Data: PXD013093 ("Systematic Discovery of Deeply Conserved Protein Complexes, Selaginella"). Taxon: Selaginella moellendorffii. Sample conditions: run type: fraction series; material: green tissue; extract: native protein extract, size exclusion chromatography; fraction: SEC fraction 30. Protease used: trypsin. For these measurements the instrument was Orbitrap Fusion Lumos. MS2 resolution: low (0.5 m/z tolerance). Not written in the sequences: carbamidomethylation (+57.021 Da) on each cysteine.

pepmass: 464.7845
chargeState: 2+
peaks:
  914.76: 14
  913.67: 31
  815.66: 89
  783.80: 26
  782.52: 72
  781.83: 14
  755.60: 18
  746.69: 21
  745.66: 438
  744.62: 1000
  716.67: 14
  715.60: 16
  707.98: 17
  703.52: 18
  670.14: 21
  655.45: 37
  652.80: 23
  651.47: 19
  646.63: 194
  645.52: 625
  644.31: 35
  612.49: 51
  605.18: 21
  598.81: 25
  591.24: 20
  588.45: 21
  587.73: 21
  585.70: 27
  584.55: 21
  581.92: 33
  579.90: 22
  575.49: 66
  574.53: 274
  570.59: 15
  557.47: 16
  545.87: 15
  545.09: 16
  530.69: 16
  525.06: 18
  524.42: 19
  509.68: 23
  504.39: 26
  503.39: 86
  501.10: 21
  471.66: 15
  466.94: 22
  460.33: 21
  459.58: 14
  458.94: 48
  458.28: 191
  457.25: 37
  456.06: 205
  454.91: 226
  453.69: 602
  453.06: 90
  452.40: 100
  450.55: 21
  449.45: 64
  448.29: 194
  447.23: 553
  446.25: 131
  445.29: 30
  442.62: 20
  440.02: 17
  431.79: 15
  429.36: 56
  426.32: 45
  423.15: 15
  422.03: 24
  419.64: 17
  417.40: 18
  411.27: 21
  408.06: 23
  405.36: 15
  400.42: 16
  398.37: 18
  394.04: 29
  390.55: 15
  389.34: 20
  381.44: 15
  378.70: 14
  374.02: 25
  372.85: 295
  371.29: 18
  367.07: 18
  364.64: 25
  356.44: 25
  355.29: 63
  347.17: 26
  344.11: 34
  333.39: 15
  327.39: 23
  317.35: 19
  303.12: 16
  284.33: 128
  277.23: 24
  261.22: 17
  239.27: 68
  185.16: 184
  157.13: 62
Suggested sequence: LAVAAWGLK (prob. 99%)
Modified residues: none; Molecular formula: C45H73N11O10; Monoisotopic mass: 927.5542 Da; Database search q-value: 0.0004; Observed mass: 927.554 Da; Order not shown by the fragments: G7-L8
Ion assignments:
- 503.39: y4
- 574.53: y5 +A
- 645.52: y6 +A
- 744.62: y7 +V
- 372.85: y7 2+
- 815.66: y8 +A
- 185.16: b2 +LA
- 284.33: b3 +V
- 355.29: b4 +A
- 426.32: b5 +A
- 612.49: b6 +W
- 782.52: b8 +GL
- 504.39: y4 isotope
- 575.49: y5 isotope
- 646.63: y6 isotope
- 745.66: y7 isotope